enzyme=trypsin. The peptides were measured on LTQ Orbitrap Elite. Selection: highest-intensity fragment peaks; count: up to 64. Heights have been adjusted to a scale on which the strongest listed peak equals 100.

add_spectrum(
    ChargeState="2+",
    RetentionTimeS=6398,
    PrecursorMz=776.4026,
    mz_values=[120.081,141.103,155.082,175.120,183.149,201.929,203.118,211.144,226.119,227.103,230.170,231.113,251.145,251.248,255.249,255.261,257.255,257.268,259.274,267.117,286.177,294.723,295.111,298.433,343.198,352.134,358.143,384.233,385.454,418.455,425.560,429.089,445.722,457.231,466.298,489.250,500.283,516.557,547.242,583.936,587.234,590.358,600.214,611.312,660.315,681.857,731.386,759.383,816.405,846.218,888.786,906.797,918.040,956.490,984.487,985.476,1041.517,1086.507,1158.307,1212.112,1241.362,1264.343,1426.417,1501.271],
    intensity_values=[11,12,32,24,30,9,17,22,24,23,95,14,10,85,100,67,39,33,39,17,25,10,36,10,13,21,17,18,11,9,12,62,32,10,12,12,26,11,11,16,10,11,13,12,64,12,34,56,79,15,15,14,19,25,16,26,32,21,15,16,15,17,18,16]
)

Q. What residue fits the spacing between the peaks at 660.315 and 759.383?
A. Spacing 99.068 -> valine (V), residue mass 99.068.

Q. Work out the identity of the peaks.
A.
| m/z | ion |
|---|---|
| 286.177 | y3 +PLG |
| 343.198 | y4 +G |
| 489.250 | b3 +(tmt)-GSD |
| 660.315 | b5 +GN |
| 759.383 | b6 +V |
| 816.405 | b7 +G |
| 984.487 | b9 +PA |
| 1041.517 | b10 +G |
| 731.386 | a6 |
| 230.170 | tag ion |

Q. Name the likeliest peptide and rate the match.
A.
#1 (tmt)-GSDGNVGPAGPAGPLG | firm, 99%